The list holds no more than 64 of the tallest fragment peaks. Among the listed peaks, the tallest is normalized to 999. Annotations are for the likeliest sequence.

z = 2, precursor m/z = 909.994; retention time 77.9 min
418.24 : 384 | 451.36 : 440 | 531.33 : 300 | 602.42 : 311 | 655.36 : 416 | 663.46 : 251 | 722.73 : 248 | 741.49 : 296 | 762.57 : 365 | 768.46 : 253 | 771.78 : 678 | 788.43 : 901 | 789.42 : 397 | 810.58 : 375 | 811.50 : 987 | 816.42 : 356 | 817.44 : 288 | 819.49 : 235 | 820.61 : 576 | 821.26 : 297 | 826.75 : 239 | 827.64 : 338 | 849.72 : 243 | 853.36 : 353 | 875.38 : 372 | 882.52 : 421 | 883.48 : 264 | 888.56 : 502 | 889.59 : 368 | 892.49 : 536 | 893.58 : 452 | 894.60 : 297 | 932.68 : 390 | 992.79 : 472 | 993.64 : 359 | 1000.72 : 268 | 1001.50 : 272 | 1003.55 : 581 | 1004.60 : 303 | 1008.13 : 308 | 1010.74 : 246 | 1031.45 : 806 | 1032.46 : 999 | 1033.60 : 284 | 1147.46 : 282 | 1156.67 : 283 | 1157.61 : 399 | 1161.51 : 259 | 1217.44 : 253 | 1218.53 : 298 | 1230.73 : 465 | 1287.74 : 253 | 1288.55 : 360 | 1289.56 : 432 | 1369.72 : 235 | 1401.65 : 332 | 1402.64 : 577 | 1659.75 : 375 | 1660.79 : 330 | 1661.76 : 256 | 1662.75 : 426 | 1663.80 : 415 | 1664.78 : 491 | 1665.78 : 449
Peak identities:
418.24: b1
531.33: b2
602.42: b3
655.36: b4-H2O
788.43: b5
789.42: b5 iso1
816.42: y7
875.38: b6
1003.55: b7
1004.60: b7 iso1
1031.45: y9
1217.44: y11
1288.55: y12
1401.65: y13
Best hit: (tmtpro)-LLAADSQPWGGPFR (fairly high)
Mods: a TMTpro tag on the N-terminus; Calculated monoisotopic mass: 1817.9749 Da; Bond coverage: 6 of 13; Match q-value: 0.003; Organism: Homo sapiens; Measured neutral mass: 1817.973 Da; Residues whose order the peaks leave open: A4-D5, P8-R14

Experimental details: In terms of species, the sample is from Homo sapiens. Digestion protease: trypsin. Data were collected with CID fragmentation on Orbitrap Eclipse. Expect fragment mass errors of up to 0.5 m/z.